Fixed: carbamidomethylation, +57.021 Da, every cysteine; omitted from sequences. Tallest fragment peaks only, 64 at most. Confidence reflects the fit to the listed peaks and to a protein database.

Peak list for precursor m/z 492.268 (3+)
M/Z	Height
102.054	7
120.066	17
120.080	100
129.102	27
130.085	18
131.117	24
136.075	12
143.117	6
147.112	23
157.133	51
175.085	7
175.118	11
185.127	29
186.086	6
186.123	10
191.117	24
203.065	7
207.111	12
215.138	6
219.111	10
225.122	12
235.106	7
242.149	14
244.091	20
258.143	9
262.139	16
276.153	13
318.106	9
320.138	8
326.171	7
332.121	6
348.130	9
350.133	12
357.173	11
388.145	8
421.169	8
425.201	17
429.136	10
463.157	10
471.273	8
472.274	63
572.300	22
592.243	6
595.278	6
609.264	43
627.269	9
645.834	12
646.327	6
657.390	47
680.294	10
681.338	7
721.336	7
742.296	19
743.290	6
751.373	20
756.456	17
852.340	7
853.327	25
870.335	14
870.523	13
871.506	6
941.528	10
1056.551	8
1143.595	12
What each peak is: 147.112 [y1], 276.153 [y2], 472.274 [y4], 657.390 [y6], 756.456 [y7], 941.528 [y9], 471.273 [y9^2], 1143.595 [y11], 572.300 [y11^2], 645.834 [y12^2], 185.127 [b2], 129.102 [y1-18], 130.085 [y1-17], 258.143 [y2-18], 157.133 [a2], 186.086 [AN internal], 186.123 [GK internal], 191.117 [AF-28 internal], 203.065 [SD internal], 207.111 [FS-28 internal], 219.111 [AF internal], 235.106 [FS internal], 326.171 [PVE internal], 332.121 [FSD-18 internal], 350.133 [FSD internal], 388.145 [SDAN internal], 421.169 [AFSD internal], 102.054 [imm. E], 120.080 [imm. F]
Putative peptide: IAFSDANVGKPVEK
Match confidence: 0.99
Intensity explained: 57%; Observed mass: 1473.782 Da; Order not shown by the fragments: I1-A2, S4-D5, A6-N7, G9-K10, P11-V12

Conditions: Digest: trypsin. Acquired on Q Exactive HF-X.